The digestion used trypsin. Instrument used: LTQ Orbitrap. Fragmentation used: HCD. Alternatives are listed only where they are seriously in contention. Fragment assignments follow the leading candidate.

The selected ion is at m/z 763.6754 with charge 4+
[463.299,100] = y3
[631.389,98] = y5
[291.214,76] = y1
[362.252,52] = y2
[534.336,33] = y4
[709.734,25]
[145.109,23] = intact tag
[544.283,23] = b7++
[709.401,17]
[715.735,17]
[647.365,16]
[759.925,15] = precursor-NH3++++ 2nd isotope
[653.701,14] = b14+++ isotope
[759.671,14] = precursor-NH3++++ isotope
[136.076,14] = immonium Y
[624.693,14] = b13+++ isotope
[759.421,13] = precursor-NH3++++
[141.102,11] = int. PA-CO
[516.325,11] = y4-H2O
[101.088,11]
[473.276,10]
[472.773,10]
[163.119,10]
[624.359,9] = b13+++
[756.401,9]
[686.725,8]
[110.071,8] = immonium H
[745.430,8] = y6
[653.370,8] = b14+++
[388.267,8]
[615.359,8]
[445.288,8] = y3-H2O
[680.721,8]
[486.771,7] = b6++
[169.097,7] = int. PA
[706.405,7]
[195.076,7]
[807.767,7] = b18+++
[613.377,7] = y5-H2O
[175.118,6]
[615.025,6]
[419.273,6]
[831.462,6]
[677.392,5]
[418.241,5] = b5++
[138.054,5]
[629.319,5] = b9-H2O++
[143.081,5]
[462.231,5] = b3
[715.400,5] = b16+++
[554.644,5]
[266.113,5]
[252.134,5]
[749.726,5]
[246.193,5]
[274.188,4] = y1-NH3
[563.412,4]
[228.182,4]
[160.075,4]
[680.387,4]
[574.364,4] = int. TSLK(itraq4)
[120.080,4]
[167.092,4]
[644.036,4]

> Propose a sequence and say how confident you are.
(itraq4)-TSETK(itraq4)HDTSLK(itraq4)PISVSYNPATAK(itraq4)
P(correct): 0.99

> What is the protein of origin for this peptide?
Carbonic anhydrase 1 (CA1, P00915), residues 36 to 58.